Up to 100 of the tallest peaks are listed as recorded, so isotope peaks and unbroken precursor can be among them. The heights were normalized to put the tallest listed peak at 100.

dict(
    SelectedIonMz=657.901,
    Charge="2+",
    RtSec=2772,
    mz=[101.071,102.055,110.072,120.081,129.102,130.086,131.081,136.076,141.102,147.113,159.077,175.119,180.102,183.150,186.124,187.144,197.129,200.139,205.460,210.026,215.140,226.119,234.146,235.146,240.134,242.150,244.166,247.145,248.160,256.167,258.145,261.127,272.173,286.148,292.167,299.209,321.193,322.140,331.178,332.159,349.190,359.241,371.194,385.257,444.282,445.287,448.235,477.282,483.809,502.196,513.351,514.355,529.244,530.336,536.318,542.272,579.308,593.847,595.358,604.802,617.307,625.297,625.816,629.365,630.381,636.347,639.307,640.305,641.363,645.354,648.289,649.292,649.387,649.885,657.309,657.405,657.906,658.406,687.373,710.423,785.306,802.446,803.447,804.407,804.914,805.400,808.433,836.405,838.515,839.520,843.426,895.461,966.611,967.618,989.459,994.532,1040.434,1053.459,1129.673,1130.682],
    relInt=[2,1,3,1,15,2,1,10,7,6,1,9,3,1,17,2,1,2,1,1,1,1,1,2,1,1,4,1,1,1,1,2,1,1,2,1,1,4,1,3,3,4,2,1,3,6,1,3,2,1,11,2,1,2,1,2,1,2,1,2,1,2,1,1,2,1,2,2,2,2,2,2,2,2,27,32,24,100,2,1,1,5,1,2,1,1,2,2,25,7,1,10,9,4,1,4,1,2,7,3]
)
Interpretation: K(cam)YKPLDLRPK, probability 80% / (cam)-KYKPLDLRPK, probability 5%
The peaks do not settle the modification site.
Species: Homo sapiens
Precursor neutral mass: 1313.787 Da
Labelled peaks, assuming the first: 838.515 y7; 129.102 y1-18; 513.351 y4; 136.076 imm Y; 966.611 y8; 1129.673 y9; 839.520 y7 iso1; 147.113 y1; 802.446 b6; 244.166 y2; 967.618 y8 iso1; 349.190 b2; 332.159 b2-17; 1130.682 y9 iso1; 477.282 b3; 130.086 y1-17; 514.355 y4 iso1; 483.809 y8(2+); 649.387 precursor-17(2+); 649.885 precursor-17(2+) iso1; 331.178 b2-18; 803.447 b6 iso1; 321.193 a2; 536.318 b8(2+); 595.358 internal-PLDLR

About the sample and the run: The sample originates from Homo sapiens. Experimental condition: material: anti-Flag immunoprecipitate from whole-cell lysate; extract: Flag affinity pull-down, SDS-PAGE gel bands. Digestion was done with trypsin. Instrument: Q Exactive HF (fragmentation by HCD).